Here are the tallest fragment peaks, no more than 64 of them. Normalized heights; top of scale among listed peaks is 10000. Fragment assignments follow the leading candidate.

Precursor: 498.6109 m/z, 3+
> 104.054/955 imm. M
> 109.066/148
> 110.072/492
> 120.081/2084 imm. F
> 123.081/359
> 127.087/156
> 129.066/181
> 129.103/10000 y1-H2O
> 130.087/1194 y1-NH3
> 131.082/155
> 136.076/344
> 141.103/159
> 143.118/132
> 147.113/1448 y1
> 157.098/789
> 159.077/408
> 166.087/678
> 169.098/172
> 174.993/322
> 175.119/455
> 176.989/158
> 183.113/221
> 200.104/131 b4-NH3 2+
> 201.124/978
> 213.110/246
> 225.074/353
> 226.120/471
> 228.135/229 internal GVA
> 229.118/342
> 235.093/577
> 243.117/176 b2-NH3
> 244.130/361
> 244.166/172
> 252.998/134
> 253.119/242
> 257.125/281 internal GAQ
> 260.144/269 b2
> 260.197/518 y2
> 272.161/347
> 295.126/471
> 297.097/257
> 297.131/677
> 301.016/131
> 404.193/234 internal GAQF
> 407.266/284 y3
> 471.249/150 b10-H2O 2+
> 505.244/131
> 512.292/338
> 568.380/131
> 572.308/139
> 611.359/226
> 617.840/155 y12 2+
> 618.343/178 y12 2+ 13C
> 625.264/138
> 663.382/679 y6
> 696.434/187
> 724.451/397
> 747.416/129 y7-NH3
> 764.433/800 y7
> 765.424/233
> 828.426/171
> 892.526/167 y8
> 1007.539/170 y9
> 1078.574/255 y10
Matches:
  MKGVADKTGAQFIK | confident
Mods: none
Intensity explained: 61%
Bonds covered: 9 of 13
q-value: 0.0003
From protein: Small ribosomal subunit protein bS6 (rpsF, A0A0K2G8Z5)
Location: 26-39
Taxon: Nitrospira moscoviensis
Precursor neutral mass: 1492.811 Da
Residues whose order the peaks leave open: M1-K2, G3-V4, G9-Q11

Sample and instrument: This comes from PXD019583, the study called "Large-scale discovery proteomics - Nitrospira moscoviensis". organism=Nitrospira moscoviensis. Protease: trypsin. The instrument was Q Exactive.